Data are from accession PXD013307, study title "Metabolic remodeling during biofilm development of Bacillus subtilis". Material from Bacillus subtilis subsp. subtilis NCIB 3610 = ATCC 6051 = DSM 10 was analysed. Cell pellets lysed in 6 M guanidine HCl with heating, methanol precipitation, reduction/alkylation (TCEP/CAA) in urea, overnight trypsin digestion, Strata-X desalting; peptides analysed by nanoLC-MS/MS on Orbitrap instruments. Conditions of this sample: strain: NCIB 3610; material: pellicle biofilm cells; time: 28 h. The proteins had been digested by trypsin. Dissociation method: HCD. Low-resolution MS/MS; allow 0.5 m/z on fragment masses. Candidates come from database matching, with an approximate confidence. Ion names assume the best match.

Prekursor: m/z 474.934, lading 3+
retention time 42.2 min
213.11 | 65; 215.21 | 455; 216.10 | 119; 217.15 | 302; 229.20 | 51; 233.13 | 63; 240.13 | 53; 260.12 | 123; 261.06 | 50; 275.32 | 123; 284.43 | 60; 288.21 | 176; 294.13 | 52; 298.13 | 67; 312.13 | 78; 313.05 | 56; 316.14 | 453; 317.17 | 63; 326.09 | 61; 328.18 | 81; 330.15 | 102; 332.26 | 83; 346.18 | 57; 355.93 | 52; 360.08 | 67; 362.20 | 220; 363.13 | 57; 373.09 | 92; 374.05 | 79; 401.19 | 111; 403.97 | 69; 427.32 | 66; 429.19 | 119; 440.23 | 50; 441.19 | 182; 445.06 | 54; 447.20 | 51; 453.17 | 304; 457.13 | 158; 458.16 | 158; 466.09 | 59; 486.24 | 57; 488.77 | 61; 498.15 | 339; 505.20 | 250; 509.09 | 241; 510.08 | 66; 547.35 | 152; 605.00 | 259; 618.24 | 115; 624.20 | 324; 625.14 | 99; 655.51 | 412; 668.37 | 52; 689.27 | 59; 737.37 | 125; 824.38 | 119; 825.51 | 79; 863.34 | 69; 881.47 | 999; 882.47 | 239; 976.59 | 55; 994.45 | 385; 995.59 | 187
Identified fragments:
275.32: y_2 +KK
362.20: y_3 +S
509.09: y_4 +F
624.20: y_5 +D
737.37: y_6 +I
824.38: y_7 +S
881.47: y_8 +G
441.19: y_8²⁺
994.45: y_9 +L
498.15: y_9²⁺
332.26: y_9³⁺
547.35: y_10²⁺ +V
605.00: y_11²⁺ +D
655.51: y_12²⁺ +T
215.21: b_2 +IT
330.15: b_3 +D
429.19: b_4 +V
458.16: b_9²⁺
312.13: b_3-H2O
668.37: b_7-H2O
401.19: a_4
363.13: y_3 13C
510.08: y_4 13C
625.14: y_5 13C
825.51: y_7 13C
882.47: y_8 13C
995.59: y_9 13C
Candidate: ITDVLGSIDFSKK, firm, 99%
Mods: none; Calculated monoisotopic mass: 1421.7766 Da; Matched intensity: 61%; Backbone bonds with an ion: 11 of 12; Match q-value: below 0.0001; Protein: SPbeta prophage-derived uncharacterized protein YopQ (yopQ, O34448); Position in protein: 415-427; Observed mass: 1421.780 Da; Residues the ladder does not order: none